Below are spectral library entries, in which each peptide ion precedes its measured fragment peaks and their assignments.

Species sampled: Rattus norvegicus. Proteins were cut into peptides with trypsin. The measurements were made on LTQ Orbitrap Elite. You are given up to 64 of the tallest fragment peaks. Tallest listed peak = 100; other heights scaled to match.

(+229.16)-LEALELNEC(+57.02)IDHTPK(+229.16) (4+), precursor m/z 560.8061
102.06; 15% <E immonium>
110.07; 3%
110.07; 41% <H immonium>
120.08; 37%
133.04; 5% <C(cam) immonium>
147.08; 29%
175.12; 4%
197.13; 5%
215.14; 4%
216.10; 3% <int NE-CO>
228.13; 3% <int LN>
230.17; 19% <tag ion>
239.11; 3% <int HT>
244.09; 5% <int NE>
248.18; 40%
253.09; 4% <int DH>
257.14; 3%
277.12; 5%
294.14; 20%
313.11; 3%
315.26; 3% <a1>
343.25; 9% <b1>
347.22; 6% <y4-H2O++>
376.28; 24% <y1>
399.23; 100%
404.12; 4% <int NEC(+57.02)>
404.73; 3% <y5-H2O++>
413.23; 22%
431.20; 3%
444.30; 3% <a2>
444.52; 3%
472.30; 30% <b2>
472.76; 8%
473.33; 60% <y2>
486.76; 5%
489.36; 3%
495.77; 8%
515.34; 7% <a3>
541.32; 9%
543.33; 56% <b3>
548.29; 4%
550.28; 5%
556.37; 3% <y3-H2O>
574.38; 14% <y3>
578.27; 3%
605.81; 5% <y8-H2O++>
614.81; 3% <y8++>
628.42; 7% <a4>
656.42; 33% <b4>
660.39; 15%
661.38; 5%
662.83; 3% <y9-H2O++>
663.32; 5% <y9-NH3++>
671.84; 8% <y9++>
688.39; 21%
711.44; 5% <y4>
728.38; 3% <y10++>
728.88; 5% <y10++ isotope>
757.47; 4% <a5>
778.39; 3%
785.46; 37% <b5>
793.40; 3%
797.45; 19%
825.45; 26%
Confidence in the match: near certain